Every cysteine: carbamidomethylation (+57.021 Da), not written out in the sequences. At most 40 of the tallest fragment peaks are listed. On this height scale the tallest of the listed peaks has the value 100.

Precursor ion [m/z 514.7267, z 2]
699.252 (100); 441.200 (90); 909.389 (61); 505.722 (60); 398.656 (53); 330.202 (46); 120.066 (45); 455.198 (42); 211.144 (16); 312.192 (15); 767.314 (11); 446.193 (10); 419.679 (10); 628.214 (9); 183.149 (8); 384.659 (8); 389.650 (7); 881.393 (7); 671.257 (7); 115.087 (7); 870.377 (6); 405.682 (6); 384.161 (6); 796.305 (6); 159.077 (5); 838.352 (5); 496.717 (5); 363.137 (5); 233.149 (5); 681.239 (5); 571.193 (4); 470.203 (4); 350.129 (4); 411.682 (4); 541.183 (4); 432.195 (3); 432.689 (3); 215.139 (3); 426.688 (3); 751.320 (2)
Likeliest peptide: ASDCHGAPLT (99%)
Chemical formula: C41H65N13O16S
Mass error: -0.4 ppm
Intensity explained: 76%
Residues the ladder does not order: A1-S2, D3-H5
Fragment assignments:
699.252 (100) <b7>; 441.200 (90) <n/a>; 909.389 (61) <b9>; 505.722 (60) <parent-H2O++>; 398.656 (53) <b8++>; 330.202 (46) <y3>; 120.066 (45) <y1>; 455.198 (42) <b9++>; 211.144 (16) <internal PL>; 312.192 (15) <y3-H2O>; 767.314 (11) <n/a>; 446.193 (10) <b9-H2O++>; 419.679 (10) <n/a>; 628.214 (9) <b6>; 183.149 (8) <internal PL-CO>; 384.659 (8) <n/a>; 389.650 (7) <b8-H2O++>; 881.393 (7) <a9>; 671.257 (7) <a7>; 115.087 (7) <n/a>; 870.377 (6) <y8>; 405.682 (6) <n/a>; 384.161 (6) <n/a>; 796.305 (6) <b8>; 159.077 (5) <b2>; 838.352 (5) <n/a>; 496.717 (5) <n/a>; 363.137 (5) <n/a>; 233.149 (5) <y2>; 681.239 (5) <b7-H2O>; 571.193 (4) <b5>; 470.203 (4) <y9-H2O++>; 350.129 (4) <b7++>; 411.682 (4) <n/a>; 541.183 (4) <n/a>; 432.195 (3) <n/a>; 432.689 (3) <n/a>; 215.139 (3) <y2-H2O>; 426.688 (3) <y8-H2O++>; 751.320 (2) <n/a>

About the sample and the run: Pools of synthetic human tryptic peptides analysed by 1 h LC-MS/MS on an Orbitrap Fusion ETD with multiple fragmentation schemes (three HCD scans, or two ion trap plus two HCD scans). Sample conditions: run type: standard. Fragmentation by HCD. Sample: chemically synthesised peptides.